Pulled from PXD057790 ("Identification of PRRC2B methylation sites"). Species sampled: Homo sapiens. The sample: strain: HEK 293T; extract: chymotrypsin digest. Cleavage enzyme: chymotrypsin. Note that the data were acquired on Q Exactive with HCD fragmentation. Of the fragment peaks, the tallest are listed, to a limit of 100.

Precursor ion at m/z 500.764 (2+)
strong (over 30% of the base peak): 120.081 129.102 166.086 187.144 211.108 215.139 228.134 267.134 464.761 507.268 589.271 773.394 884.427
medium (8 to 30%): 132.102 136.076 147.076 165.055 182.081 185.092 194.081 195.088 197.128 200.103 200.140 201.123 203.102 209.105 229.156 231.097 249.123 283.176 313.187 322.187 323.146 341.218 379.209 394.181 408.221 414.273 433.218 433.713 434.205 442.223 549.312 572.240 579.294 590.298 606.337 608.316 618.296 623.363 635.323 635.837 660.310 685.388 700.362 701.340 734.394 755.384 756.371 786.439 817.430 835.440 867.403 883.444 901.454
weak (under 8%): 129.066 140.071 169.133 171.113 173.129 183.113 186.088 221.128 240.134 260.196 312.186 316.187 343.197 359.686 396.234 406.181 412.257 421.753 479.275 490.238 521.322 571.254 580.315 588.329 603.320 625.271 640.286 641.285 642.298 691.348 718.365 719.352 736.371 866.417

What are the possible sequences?
VQLAHGQTF
Probability correct: 99%

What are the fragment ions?
166.086 → y1
267.134 → y2
589.271 → y5
660.310 → y6
773.394 → y7
901.454 → y8
228.134 → b2
341.218 → b3
412.257 → b4
549.312 → b5
606.337 → b6
734.394 → b7
835.440 → b8
249.123 → y2-H2O
434.205 → y4-H2O
572.240 → y5-NH3
642.298 → y6-H2O
755.384 → y7-H2O
756.371 → y7-NH3
883.444 → y8-H2O
884.427 → y8-NH3
442.223 → y8-H2O 2+
211.108 → b2-NH3
588.329 → b6-H2O
817.430 → b8-H2O
200.140 → a2
521.322 → a5
186.088 → internal GQ
195.088 → internal HG
209.105 → internal AH
313.187 → internal QLA
322.187 → internal LAH
323.146 → internal HGQ
379.209 → internal LAHG
394.181 → internal AHGQ
120.081 → immonium F